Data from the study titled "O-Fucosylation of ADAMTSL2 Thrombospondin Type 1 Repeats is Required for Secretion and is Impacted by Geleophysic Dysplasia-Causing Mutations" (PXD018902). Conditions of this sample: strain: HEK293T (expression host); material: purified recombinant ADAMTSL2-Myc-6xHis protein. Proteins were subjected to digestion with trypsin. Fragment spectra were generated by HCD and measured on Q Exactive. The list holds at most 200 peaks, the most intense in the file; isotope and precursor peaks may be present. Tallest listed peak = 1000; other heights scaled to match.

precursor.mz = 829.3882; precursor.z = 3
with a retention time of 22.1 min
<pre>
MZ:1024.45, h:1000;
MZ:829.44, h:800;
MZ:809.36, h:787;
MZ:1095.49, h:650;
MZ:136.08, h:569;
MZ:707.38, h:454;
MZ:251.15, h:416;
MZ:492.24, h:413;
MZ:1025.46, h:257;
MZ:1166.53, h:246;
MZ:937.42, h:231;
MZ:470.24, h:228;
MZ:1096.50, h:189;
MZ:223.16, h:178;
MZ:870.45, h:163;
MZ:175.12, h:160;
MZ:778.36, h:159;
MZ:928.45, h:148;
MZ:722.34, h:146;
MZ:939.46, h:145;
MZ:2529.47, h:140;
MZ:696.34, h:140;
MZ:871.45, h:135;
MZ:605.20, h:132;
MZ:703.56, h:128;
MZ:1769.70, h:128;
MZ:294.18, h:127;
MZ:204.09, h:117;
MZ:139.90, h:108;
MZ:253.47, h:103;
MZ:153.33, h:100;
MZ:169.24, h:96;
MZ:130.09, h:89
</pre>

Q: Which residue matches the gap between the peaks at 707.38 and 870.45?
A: The residue matching the gap of 163.07 is tyrosine (Y), residue mass 163.06.

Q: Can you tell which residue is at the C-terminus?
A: Arginine (R)

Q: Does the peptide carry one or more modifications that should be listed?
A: Negative.

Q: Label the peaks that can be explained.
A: 175.12 y1 | 492.24 y4 | 722.34 y6 | 809.36 y7 | 937.42 y8 | 1024.45 y9 | 1095.49 y10 | 1166.53 y11 | 251.15 b2 | 707.38 b6 | 870.45 b7 | 696.34 b12++ | 470.24 b8-H2O++ | 223.16 a2 | 294.18 int. PPV | 136.08 Y immonium | 871.45 b7 13C | 1025.46 y9 13C | 1096.50 y10 13C

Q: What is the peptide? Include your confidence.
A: HLPPVYYSFSEAASQSTESTER
How sure: very high

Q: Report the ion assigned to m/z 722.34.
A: m/z 722.34 is y6: the last 6 residues (TESTER), charge 1+.

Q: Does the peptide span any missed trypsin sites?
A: No.